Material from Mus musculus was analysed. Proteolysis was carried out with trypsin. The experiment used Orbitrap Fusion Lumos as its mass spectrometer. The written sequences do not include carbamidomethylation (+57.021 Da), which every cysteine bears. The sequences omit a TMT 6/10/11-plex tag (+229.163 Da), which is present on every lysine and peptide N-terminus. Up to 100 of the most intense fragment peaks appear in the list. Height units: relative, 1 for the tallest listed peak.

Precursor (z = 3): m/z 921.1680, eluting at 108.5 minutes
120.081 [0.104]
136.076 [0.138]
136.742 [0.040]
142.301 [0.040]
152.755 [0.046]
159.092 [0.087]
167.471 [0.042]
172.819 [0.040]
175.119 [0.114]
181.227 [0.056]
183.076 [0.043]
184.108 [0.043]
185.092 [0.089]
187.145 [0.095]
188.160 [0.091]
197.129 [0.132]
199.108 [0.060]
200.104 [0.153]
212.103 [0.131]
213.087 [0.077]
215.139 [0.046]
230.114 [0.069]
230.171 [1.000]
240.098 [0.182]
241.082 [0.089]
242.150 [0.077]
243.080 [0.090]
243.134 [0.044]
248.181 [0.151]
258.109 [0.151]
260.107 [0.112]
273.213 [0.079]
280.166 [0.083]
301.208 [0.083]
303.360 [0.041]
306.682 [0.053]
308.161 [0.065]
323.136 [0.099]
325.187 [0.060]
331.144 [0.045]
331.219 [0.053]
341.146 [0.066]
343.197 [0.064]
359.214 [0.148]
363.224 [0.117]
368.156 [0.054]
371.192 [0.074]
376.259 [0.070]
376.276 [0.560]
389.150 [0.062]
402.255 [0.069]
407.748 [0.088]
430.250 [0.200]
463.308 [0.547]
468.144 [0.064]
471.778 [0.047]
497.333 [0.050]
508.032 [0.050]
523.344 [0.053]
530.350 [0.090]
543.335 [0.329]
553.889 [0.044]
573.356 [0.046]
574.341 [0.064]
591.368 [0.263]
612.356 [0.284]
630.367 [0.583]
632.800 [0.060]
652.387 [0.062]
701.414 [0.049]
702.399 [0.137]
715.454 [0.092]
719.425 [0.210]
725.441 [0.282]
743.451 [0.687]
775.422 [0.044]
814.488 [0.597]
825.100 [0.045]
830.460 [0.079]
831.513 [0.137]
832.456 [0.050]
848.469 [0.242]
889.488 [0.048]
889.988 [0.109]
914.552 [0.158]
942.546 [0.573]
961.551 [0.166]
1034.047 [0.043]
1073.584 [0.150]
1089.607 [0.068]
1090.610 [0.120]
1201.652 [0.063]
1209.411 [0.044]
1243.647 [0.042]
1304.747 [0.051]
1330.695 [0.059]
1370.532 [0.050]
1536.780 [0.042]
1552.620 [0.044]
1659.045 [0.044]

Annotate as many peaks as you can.
376.276 (y1+ +K); 463.308 (y2+ +S); 591.368 (y3+ +Q); 719.425 (y4+ +Q); 848.469 (y5+ +E); 961.551 (y6+ +L); 1089.607 (y7+ +Q); 359.214 (b1+ +E); 430.250 (b2+ +A); 543.335 (b3+ +L); 630.367 (b4+ +S); 743.451 (b5+ +L); 814.488 (b6+ +A); 942.546 (b7+ +Q); 1073.584 (b8+ +M); 1201.652 (b9+ +Q); 1330.695 (b10+ +E); 573.356 (y3-H2O+); 574.341 (y3-NH3+); 701.414 (y4-H2O+); 702.399 (y4-NH3+); 830.460 (y5-H2O+); 612.356 (b4-H2O+); 725.441 (b5-H2O+); 331.219 (a1+); 402.255 (a2+); 715.454 (a5+); 914.552 (a7+); 187.145 (int. TL-CO); 197.129 (int. TL-H2O); 200.104 (int. AQ); 212.103 (int. QT-H2O); 215.139 (int. TL); 230.114 (int. QT); 240.098 (int. QE-H2O); 242.150 (int. LQ); 243.134 (int. LE); 258.109 (int. QE); 260.107 (int. QM); 325.187 (int. QTL-H2O); 331.144 (int. AQM); 343.197 (int. QTL); 371.192 (int. QLE); 389.150 (int. MQE); 230.171 (tag ion)

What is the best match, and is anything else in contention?
EALSLAQMQEQTLQLEQQSK, 0.99

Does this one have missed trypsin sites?
There are none.